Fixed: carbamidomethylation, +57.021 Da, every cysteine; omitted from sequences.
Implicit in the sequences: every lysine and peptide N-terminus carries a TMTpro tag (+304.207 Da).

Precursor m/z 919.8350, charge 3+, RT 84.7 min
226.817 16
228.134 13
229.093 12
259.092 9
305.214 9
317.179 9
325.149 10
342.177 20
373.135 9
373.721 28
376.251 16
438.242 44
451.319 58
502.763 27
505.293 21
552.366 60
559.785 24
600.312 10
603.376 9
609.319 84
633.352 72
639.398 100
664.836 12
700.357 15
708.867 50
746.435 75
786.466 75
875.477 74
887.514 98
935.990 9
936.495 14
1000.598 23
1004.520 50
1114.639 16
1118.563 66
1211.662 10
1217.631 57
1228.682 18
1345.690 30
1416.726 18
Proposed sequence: AEQLEENVQALNNLTFSTK [99%]
Modifications: only the fixed ones | Formula: C108[13C]14H199N27[15N]4O40 | Calculated monoisotopic mass: 2756.4842 Da | Mass error: -0.4 ppm | Explained intensity: 74% | Order not shown by the fragments: none
Labelled peaks:
228.134 → internal-VQ
229.093 → internal-NN
259.092 → internal-EE
305.214 → tag ion
342.177 → internal-NVQ
373.135 → internal-EEN
376.251 → b1
451.319 → y1
505.293 → b2
552.366 → y2
633.352 → b3
639.398 → y3
746.435 → b4
786.466 → y4
875.477 → b5
887.514 → y5
1000.598 → y6
1004.520 → b6
1114.639 → y7
1118.563 → b7
1211.662 → y8-NH3
1217.631 → b8
1228.682 → y8
1345.690 → b9
1416.726 → b10

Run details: Proteins were cut into peptides with trypsin. The mass spectrometer was Orbitrap Fusion Lumos.